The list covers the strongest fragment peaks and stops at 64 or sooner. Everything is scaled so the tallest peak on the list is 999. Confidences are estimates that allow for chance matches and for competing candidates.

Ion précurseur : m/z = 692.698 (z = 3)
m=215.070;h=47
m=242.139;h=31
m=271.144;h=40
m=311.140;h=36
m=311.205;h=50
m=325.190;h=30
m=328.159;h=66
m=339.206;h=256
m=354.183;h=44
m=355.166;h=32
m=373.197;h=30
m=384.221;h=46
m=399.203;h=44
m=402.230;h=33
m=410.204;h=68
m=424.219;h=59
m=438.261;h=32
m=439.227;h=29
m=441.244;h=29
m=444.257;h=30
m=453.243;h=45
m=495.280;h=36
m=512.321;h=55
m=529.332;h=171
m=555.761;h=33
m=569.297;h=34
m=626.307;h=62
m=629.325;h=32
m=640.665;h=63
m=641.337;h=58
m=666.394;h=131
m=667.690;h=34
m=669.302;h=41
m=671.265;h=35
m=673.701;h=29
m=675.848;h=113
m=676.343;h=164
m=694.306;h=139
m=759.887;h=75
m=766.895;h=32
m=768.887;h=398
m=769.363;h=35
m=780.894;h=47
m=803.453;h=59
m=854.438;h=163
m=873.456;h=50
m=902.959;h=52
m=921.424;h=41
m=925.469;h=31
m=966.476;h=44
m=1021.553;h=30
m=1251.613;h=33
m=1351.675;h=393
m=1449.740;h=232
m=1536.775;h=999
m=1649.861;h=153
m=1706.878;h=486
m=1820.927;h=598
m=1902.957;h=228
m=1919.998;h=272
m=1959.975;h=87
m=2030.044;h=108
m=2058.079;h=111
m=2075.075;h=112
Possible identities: {"GVVNGISVVDDFAHHPTAIK": "almost certain"}
Calculated monoisotopic mass: 2075.0800 Da | Bond coverage: 12 of 19 | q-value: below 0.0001 | Residues whose order the peaks leave open: G1-V2, F12-A13, P16-K20
Matched peaks: 1536.78 y14, 1820.93 y17, 1706.88 y16, 768.89 y14^2+, 1920.00 y18, 1449.74 y13, 1902.96 y18-NH3, 529.33 y5, 676.34 y12^2+ iso1, 1649.86 y15, 666.39 y6, 675.85 y12^2+, 759.89 y14-H2O^2+, 410.20 b5-NH3, 640.67 y18^3+, 626.31 y11^2+, 803.45 y7, 384.22 internal VNGI, 402.23 y7^2+, 1251.61 y11, 1021.55 y9, 325.19 y6-NH3^2+

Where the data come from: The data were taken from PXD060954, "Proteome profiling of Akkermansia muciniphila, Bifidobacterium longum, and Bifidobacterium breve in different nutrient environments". The analysed material came from Akkermansia muciniphila ATCC BAA-835. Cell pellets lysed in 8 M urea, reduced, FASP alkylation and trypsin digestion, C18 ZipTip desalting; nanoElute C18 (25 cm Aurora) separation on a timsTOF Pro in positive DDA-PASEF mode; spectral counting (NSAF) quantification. Sample details: strain: ATCC BAA-835; treatment: monoculture; medium: BHI base medium; material: cell pellet; time: 24 h. Peptides were generated by digestion with trypsin. Source instrument: timsTOF Pro.